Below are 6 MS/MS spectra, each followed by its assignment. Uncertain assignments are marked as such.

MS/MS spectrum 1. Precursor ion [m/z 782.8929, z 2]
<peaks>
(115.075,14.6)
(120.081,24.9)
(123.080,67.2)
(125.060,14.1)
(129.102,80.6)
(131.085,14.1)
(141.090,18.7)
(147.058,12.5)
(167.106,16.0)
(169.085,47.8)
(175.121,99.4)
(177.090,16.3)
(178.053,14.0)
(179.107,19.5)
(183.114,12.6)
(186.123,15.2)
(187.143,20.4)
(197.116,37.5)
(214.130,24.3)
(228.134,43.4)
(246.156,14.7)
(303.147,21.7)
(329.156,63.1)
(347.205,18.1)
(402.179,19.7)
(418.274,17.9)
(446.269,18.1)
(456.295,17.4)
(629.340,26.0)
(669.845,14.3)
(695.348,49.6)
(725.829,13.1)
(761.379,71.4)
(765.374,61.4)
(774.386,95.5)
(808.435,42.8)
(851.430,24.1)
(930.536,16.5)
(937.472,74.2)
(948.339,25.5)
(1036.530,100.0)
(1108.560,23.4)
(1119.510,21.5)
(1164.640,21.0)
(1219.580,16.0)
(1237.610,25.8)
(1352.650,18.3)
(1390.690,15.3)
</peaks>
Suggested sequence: GRDQGTVIM(+31.99)EVTAR, good, 85%
Chemical formula: C62H109N21O24S
Monoisotopic mass: 1563.7675 Da
Error: +2.4 ppm
Share of listed intensity explained: 28%
Fragment annotation:
<peaks>
(115.075,14.6) = ?
(120.081,24.9) = ?
(123.080,67.2) = ?
(125.060,14.1) = ?
(129.102,80.6) = ?
(131.085,14.1) = ?
(141.090,18.7) = ?
(147.058,12.5) = ?
(167.106,16.0) = ?
(169.085,47.8) = ?
(175.121,99.4) = y1
(177.090,16.3) = ?
(178.053,14.0) = ?
(179.107,19.5) = ?
(183.114,12.6) = ?
(186.123,15.2) = ?
(187.143,20.4) = ?
(197.116,37.5) = ?
(214.130,24.3) = b2
(228.134,43.4) = ?
(246.156,14.7) = y2
(303.147,21.7) = ?
(329.156,63.1) = b3
(347.205,18.1) = y3
(402.179,19.7) = ?
(418.274,17.9) = ?
(446.269,18.1) = y4
(456.295,17.4) = ?
(629.340,26.0) = ?
(669.845,14.3) = ?
(695.348,49.6) = ?
(725.829,13.1) = ?
(761.379,71.4) = ?
(765.374,61.4) = ?
(774.386,95.5) = prec-NH3²⁺
(808.435,42.8) = ?
(851.430,24.1) = y7
(930.536,16.5) = ?
(937.472,74.2) = ?
(948.339,25.5) = ?
(1036.530,100.0) = ?
(1108.560,23.4) = y10
(1119.510,21.5) = b10
(1164.640,21.0) = ?
(1219.580,16.0) = y11-NH3
(1237.610,25.8) = ?
(1352.650,18.3) = ?
(1390.690,15.3) = b13
</peaks>

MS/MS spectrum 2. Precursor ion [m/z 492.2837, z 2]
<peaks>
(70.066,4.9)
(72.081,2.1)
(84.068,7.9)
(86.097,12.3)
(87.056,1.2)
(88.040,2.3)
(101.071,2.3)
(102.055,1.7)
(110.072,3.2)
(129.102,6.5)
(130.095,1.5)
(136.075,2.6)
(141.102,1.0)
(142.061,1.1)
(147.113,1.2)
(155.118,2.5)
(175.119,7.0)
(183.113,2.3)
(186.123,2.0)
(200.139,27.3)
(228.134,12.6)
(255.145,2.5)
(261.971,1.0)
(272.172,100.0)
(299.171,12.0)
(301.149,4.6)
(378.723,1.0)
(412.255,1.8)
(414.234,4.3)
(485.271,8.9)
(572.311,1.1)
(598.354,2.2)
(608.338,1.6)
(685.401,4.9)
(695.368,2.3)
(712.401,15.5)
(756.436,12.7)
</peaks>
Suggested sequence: NIAIK(+57.02)DPR, tentative, 60% or NIAIKD(+57.02)PR, speculative, 10%
Fragment annotation (top candidate):
<peaks>
(70.066,4.9) = imm P
(72.081,2.1) = ?
(84.068,7.9) = ?
(86.097,12.3) = imm L/I
(87.056,1.2) = a1
(88.040,2.3) = imm D
(101.071,2.3) = ?
(102.055,1.7) = ?
(110.072,3.2) = ?
(129.102,6.5) = ?
(130.095,1.5) = ?
(136.075,2.6) = ?
(141.102,1.0) = ?
(142.061,1.1) = ?
(147.113,1.2) = ?
(155.118,2.5) = ?
(175.119,7.0) = y1
(183.113,2.3) = ?
(186.123,2.0) = ?
(200.139,27.3) = a2
(228.134,12.6) = b2
(255.145,2.5) = y2-NH3
(261.971,1.0) = ?
(272.172,100.0) = y2
(299.171,12.0) = b3
(301.149,4.6) = internal K(+57.02)D
(378.723,1.0) = y6²⁺
(412.255,1.8) = b4
(414.234,4.3) = internal IK(+57.02)D
(485.271,8.9) = internal AIK(+57.02)D
(572.311,1.1) = y4
(598.354,2.2) = ?
(608.338,1.6) = ?
(685.401,4.9) = y5
(695.368,2.3) = b6-NH3
(712.401,15.5) = b6
(756.436,12.7) = y6
</peaks>

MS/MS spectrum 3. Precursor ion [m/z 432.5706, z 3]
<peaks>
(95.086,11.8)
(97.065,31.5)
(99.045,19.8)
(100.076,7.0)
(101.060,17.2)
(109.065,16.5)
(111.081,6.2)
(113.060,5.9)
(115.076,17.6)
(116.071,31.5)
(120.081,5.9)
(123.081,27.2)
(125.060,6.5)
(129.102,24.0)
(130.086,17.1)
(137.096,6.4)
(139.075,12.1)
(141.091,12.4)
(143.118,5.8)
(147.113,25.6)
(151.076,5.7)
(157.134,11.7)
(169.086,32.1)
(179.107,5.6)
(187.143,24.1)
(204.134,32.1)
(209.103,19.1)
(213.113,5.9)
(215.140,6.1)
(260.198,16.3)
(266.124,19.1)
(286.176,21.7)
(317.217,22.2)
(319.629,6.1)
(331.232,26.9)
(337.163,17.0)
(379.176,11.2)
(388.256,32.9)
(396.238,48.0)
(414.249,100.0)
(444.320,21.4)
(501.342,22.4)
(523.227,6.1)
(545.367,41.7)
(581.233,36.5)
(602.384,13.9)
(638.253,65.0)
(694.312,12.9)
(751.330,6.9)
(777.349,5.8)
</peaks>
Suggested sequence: AHQE(+57.02)DITLALK, tentative, 50% or (+57.02)-AHQEDITLALK, speculative, 15% or AH(+57.02)QEDITLALK, speculative, 10%
Fragment annotation (top candidate):
<peaks>
(95.086,11.8) = ?
(97.065,31.5) = ?
(99.045,19.8) = ?
(100.076,7.0) = ?
(101.060,17.2) = ?
(109.065,16.5) = ?
(111.081,6.2) = ?
(113.060,5.9) = ?
(115.076,17.6) = ?
(116.071,31.5) = ?
(120.081,5.9) = ?
(123.081,27.2) = ?
(125.060,6.5) = ?
(129.102,24.0) = y1-H2O
(130.086,17.1) = y1-NH3
(137.096,6.4) = ?
(139.075,12.1) = ?
(141.091,12.4) = ?
(143.118,5.8) = ?
(147.113,25.6) = y1
(151.076,5.7) = ?
(157.134,11.7) = ?
(169.086,32.1) = b3²⁺
(179.107,5.6) = ?
(187.143,24.1) = ?
(204.134,32.1) = ?
(209.103,19.1) = b2
(213.113,5.9) = ?
(215.140,6.1) = ?
(260.198,16.3) = y2
(266.124,19.1) = ?
(286.176,21.7) = internal TLA
(317.217,22.2) = ?
(319.629,6.1) = b5²⁺
(331.232,26.9) = y3
(337.163,17.0) = b3
(379.176,11.2) = ?
(388.256,32.9) = ?
(396.238,48.0) = ?
(414.249,100.0) = ?
(444.320,21.4) = y4
(501.342,22.4) = ?
(523.227,6.1) = b4
(545.367,41.7) = y5
(581.233,36.5) = ?
(602.384,13.9) = ?
(638.253,65.0) = b5
(694.312,12.9) = ?
(751.330,6.9) = b6
(777.349,5.8) = ?
</peaks>

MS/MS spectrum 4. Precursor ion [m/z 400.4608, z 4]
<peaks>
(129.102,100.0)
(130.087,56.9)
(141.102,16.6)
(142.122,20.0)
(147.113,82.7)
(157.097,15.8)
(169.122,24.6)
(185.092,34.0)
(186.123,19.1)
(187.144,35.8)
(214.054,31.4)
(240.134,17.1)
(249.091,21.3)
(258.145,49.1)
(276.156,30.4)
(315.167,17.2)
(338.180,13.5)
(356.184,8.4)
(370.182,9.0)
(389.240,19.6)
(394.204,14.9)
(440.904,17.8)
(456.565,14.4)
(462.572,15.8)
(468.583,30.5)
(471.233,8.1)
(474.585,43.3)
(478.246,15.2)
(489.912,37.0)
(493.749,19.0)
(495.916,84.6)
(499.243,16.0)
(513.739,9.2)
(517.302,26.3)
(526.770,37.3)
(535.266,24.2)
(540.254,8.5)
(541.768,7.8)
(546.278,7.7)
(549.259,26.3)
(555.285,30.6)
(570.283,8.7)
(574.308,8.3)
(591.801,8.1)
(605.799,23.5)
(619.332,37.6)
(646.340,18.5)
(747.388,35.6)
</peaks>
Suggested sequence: LTM(+15.99)K(+57.02)PAHTEGAIEK, speculative, 30% or (+57.02)-LTM(+15.99)KPAHTEGAIEK, speculative, 20% or LTM(+15.99)KPAH(+57.02)TEGAIEK, speculative, 20%
Fragment annotation (top candidate):
<peaks>
(129.102,100.0) = y1-H2O
(130.087,56.9) = y1-NH3
(141.102,16.6) = ?
(142.122,20.0) = ?
(147.113,82.7) = y1
(157.097,15.8) = ?
(169.122,24.6) = ?
(185.092,34.0) = ?
(186.123,19.1) = ?
(187.144,35.8) = a2
(214.054,31.4) = ?
(240.134,17.1) = ?
(249.091,21.3) = internal TM(+15.99)
(258.145,49.1) = y2-H2O
(276.156,30.4) = y2
(315.167,17.2) = ?
(338.180,13.5) = ?
(356.184,8.4) = ?
(370.182,9.0) = ?
(389.240,19.6) = y3
(394.204,14.9) = ?
(440.904,17.8) = ?
(456.565,14.4) = ?
(462.572,15.8) = ?
(468.583,30.5) = ?
(471.233,8.1) = ?
(474.585,43.3) = ?
(478.246,15.2) = y9²⁺
(489.912,37.0) = ?
(493.749,19.0) = ?
(495.916,84.6) = y13³⁺
(499.243,16.0) = ?
(513.739,9.2) = ?
(517.302,26.3) = y5
(526.770,37.3) = y10²⁺
(535.266,24.2) = ?
(540.254,8.5) = ?
(541.768,7.8) = b9²⁺
(546.278,7.7) = ?
(549.259,26.3) = ?
(555.285,30.6) = ?
(570.283,8.7) = b10²⁺
(574.308,8.3) = ?
(591.801,8.1) = ?
(605.799,23.5) = b11²⁺
(619.332,37.6) = y11²⁺
(646.340,18.5) = y6
(747.388,35.6) = y7
</peaks>

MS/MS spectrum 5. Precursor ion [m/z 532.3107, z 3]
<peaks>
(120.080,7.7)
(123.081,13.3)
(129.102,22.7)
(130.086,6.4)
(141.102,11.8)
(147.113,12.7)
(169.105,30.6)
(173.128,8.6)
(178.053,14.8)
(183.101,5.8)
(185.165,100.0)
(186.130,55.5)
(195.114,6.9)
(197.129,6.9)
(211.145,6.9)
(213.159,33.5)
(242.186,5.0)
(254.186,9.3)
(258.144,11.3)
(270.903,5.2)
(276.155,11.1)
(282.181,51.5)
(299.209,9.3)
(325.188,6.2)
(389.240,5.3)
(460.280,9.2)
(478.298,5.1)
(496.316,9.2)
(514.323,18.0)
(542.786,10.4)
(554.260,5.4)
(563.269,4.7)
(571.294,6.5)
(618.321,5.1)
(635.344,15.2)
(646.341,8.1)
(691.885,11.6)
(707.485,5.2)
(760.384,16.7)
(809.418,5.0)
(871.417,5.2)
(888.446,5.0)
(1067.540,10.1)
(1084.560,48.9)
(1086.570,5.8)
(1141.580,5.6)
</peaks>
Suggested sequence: VILK(+57.02)PVQNDAAIEK, fair, 75%
Fragment annotation:
<peaks>
(120.080,7.7) = ?
(123.081,13.3) = ?
(129.102,22.7) = y1-H2O
(130.086,6.4) = y1-NH3
(141.102,11.8) = ?
(147.113,12.7) = y1
(169.105,30.6) = ?
(173.128,8.6) = ?
(178.053,14.8) = ?
(183.101,5.8) = ?
(185.165,100.0) = a2
(186.130,55.5) = ?
(195.114,6.9) = ?
(197.129,6.9) = internal PV
(211.145,6.9) = ?
(213.159,33.5) = b2
(242.186,5.0) = ?
(254.186,9.3) = ?
(258.144,11.3) = y2-H2O
(270.903,5.2) = ?
(276.155,11.1) = y2
(282.181,51.5) = ?
(299.209,9.3) = internal LK(+57.02)
(325.188,6.2) = internal PVQ
(389.240,5.3) = y3
(460.280,9.2) = y4
(478.298,5.1) = ?
(496.316,9.2) = ?
(514.323,18.0) = ?
(542.786,10.4) = y10²⁺
(554.260,5.4) = internal PVQND
(563.269,4.7) = ?
(571.294,6.5) = ?
(618.321,5.1) = ?
(635.344,15.2) = y11²⁺
(646.341,8.1) = y6
(691.885,11.6) = y12²⁺
(707.485,5.2) = b6
(760.384,16.7) = y7
(809.418,5.0) = ?
(871.417,5.2) = y8-NH3
(888.446,5.0) = y8
(1067.540,10.1) = y10-NH3
(1084.560,48.9) = y10
(1086.570,5.8) = ?
(1141.580,5.6) = ?
</peaks>

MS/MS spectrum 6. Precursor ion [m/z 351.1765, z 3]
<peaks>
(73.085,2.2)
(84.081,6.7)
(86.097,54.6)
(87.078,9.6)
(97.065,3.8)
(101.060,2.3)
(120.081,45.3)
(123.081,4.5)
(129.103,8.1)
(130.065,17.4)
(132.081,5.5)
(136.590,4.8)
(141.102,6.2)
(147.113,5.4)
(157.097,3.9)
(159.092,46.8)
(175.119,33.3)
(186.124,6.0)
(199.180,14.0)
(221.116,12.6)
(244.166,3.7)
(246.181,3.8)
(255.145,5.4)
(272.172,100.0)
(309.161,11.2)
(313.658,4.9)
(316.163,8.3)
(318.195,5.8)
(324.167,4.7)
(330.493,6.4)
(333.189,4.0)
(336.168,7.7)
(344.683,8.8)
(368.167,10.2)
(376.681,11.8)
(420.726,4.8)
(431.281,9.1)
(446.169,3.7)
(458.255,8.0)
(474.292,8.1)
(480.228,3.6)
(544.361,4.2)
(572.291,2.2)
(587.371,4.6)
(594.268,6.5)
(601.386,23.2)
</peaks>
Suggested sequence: FK(+57.02)M(+15.99)NWPR, tentative, 40% or (+57.02)-FKM(+15.99)NWPR, speculative, 25%
Fragment annotation (top candidate):
<peaks>
(73.085,2.2) = ?
(84.081,6.7) = ?
(86.097,54.6) = ?
(87.078,9.6) = ?
(97.065,3.8) = ?
(101.060,2.3) = ?
(120.081,45.3) = imm F
(123.081,4.5) = ?
(129.103,8.1) = ?
(130.065,17.4) = ?
(132.081,5.5) = ?
(136.590,4.8) = y2²⁺
(141.102,6.2) = ?
(147.113,5.4) = ?
(157.097,3.9) = ?
(159.092,46.8) = imm W
(175.119,33.3) = y1
(186.124,6.0) = ?
(199.180,14.0) = ?
(221.116,12.6) = y3-NH3²⁺
(244.166,3.7) = ?
(246.181,3.8) = ?
(255.145,5.4) = y2-NH3
(272.172,100.0) = y2
(309.161,11.2) = ?
(313.658,4.9) = ?
(316.163,8.3) = b2-NH3
(318.195,5.8) = ?
(324.167,4.7) = ?
(330.493,6.4) = ?
(333.189,4.0) = b2
(336.168,7.7) = ?
(344.683,8.8) = ?
(368.167,10.2) = ?
(376.681,11.8) = ?
(420.726,4.8) = ?
(431.281,9.1) = ?
(446.169,3.7) = ?
(458.255,8.0) = y3
(474.292,8.1) = ?
(480.228,3.6) = b3
(544.361,4.2) = ?
(572.291,2.2) = y4
(587.371,4.6) = ?
(594.268,6.5) = b4
(601.386,23.2) = ?
</peaks>

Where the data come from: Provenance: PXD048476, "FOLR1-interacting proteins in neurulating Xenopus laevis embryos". Sampled organism(s): Xenopus laevis. The study asks how folate receptor 1 (FOLR1) acts during neural tube formation beyond its role in folate transport. FOLR1 was immunoprecipitated from lysates of neurulating Xenopus laevis embryos, and the co-precipitated proteins were identified by LC-MS/MS. Control immunoprecipitations used anti-GFP antibody or normal rabbit IgG. Stage 16 embryo lysates; FOLR1 immunoprecipitation with cross-linked protein G beads; short SDS-PAGE run; in-gel trypsin digestion; nanoLC C18 separation on Q Exactive Plus; top 15 HCD data-dependent acquisition; X! Tandem search. Digestion was done with trypsin.